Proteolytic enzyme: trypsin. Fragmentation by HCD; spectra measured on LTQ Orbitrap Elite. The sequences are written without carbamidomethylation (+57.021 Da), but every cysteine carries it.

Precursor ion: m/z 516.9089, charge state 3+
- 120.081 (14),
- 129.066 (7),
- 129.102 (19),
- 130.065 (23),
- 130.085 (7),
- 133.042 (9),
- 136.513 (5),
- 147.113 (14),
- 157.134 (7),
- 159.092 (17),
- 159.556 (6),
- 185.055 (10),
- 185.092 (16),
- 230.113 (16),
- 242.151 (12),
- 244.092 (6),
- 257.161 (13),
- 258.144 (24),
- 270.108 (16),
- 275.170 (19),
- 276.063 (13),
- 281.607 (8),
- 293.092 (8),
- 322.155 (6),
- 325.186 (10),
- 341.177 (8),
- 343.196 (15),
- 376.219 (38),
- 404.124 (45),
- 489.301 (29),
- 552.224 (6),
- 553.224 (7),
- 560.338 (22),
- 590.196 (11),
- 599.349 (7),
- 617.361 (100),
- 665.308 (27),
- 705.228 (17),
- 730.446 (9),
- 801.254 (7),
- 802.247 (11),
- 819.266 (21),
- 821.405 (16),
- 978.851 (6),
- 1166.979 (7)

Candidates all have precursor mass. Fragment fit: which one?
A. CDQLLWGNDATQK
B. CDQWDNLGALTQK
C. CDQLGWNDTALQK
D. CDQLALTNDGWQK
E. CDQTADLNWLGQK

B, sequence CDQWDNLGALTQK.

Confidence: 99%
Peak labels:
mz,ion
129.066,internal GA
129.102,y1-H2O+
130.085,y1-NH3+
133.042,a1+
147.113,y1+
159.092,imm(W)
230.113,internal TQ
242.151,internal LGA
244.092,internal DQ
257.161,y2-H2O+
258.144,y2-NH3+
275.170,y2+
276.063,b2+
325.186,internal LTQ-H2O
343.196,internal LTQ
376.219,y3+
404.124,b3+
489.301,y4+
560.338,y5+
590.196,b4+
599.349,y6-H2O+
617.361,y6+
705.228,b5+
730.446,y7+
801.254,b6-H2O+
802.247,b6-NH3+
819.266,b6+